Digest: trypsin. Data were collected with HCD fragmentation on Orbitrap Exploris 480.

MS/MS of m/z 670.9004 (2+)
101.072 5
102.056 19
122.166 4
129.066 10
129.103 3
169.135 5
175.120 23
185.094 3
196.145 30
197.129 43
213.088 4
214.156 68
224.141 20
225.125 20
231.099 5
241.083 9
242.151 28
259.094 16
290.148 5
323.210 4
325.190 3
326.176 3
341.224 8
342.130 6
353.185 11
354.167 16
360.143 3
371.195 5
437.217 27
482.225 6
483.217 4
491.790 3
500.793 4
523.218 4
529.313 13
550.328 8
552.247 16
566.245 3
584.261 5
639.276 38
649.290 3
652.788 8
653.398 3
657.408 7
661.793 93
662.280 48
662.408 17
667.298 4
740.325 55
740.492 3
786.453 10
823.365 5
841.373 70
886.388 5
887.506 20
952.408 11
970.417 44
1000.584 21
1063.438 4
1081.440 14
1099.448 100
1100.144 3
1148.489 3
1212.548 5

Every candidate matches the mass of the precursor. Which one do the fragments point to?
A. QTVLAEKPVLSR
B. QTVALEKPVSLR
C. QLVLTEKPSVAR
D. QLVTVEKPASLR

Answer: C
Matched ions (b and y): 1 for A, 1 for B, 10 for C and 6 for D.

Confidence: 99%
Assigned peaks:
  101.07 a1
  102.06 imm. E
  175.12 y1
  214.16 a2
  224.14 b2-18
  225.13 b2-17
  242.15 b2
  323.21 b3-18
  341.22 b3
  491.79 y9-18^2
  500.79 y9^2
  529.31 y5
  550.33 y10^2
  657.41 y6
  786.45 y7
  887.51 y8
  1000.58 y9
Likely also present: QIEETTSDFDR/2 at m/z 670.81, with y2 290.15, b3 371.20, y3 437.22, y4 552.25, y5 639.28, y6 740.33, y7 841.37, y8 970.42, y10 1212.55